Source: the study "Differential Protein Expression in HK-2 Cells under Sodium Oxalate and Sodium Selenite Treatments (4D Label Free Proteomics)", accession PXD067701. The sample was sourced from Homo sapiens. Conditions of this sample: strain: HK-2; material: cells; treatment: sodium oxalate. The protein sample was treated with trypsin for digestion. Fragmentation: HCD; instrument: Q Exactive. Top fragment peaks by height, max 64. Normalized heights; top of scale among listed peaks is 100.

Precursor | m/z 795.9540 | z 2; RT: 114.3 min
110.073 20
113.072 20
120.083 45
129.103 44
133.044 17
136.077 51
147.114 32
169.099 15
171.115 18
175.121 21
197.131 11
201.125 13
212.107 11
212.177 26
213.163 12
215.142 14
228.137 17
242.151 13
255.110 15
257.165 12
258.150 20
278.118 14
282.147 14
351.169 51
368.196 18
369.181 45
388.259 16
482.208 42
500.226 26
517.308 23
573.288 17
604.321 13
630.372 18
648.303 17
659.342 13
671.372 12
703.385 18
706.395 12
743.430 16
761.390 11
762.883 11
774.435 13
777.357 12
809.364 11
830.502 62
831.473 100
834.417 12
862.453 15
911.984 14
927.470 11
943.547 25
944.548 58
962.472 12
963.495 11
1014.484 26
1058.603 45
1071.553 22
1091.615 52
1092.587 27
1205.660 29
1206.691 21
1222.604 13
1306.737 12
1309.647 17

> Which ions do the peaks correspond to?
y1 (147.11) | y3 (388.26) | y4 (517.31) | y5 (630.37) | y7 (830.50) | y9 (1058.60) | y11 (1306.74) | b2 (171.12) | b3 (228.14) | b7 (648.30) | b8 (761.39) | y1-H2O (129.10) | y2-H2O (257.17) | y2-NH3 (258.15) | b5-H2O (368.20) | imm(F) (120.08)

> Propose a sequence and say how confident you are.
LGGGTFDISILEIQK - near certain, 99%

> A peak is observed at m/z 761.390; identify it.
m/z 761.390 = b8; the first 8 residues (LGGGTFDI), charge 1+.

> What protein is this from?
Stress-70 protein, mitochondrial (HSPA9, P38646), residues 245 to 259.